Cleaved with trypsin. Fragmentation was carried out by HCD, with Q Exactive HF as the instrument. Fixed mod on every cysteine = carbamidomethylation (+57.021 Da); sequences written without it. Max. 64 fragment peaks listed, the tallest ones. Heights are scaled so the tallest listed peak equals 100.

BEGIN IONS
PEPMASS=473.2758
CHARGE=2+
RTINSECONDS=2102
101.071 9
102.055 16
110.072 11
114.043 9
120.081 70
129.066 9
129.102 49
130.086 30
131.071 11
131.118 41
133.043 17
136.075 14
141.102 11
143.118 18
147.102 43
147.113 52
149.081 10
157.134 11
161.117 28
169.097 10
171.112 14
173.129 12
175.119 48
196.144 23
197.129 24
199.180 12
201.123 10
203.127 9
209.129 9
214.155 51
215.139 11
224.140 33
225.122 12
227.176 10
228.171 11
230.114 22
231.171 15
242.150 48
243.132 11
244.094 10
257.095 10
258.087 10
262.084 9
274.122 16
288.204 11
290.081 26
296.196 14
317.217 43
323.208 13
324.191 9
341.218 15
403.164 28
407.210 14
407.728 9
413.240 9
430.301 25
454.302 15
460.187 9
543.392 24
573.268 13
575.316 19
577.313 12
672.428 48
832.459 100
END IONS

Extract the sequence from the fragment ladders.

The precursor m/z of 473.2758 at charge 2+ translates to a neutral mass of 944.537 Da.

y series, read from the C-terminus, starting from water plus a proton (19.018):
y1 147.113: +128.095 = K
y3 317.217: +170.104 = a gap (could be A + V, or G + L/I, in either order)
y4 430.301: +113.084 = L/I
y6 672.428: +242.127 = a gap (could be E + L/I, or K + N, in either order)
y7 832.459: +160.031 = C(+57.02)
Taking the last y ion from MH+ leaves 113.09 = L/I

b series, N-terminal end first, starting from the mass of a proton (1.007):
b2 274.122: +273.115 = a gap (could be C(+57.02) + L/I, or S + W, in either order)
b3 403.164: +129.042 = E

b 403.164 plus y 430.301 differs from the neutral mass plus two protons by 113.09 = L/I

That gives LCELL<170.104>K; these steps do not settle the rest. L stands for leucine or isoleucine, which have the same mass.

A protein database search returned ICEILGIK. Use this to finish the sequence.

170.104: GI, 170.106 by calculation
Its calculated mass is 944.536 Da, and the precursor gives 944.537.

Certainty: 0.99
Peak assignments:
102.055: imm(E)
129.102: y1-H2O
130.086: y1-NH3
133.043: imm(C(cam))
147.113: y1
274.122: b2
317.217: y3
403.164: b3
407.728: y7-H2O 2+
413.240: internal EILG
430.301: y4
672.428: y6
832.459: y7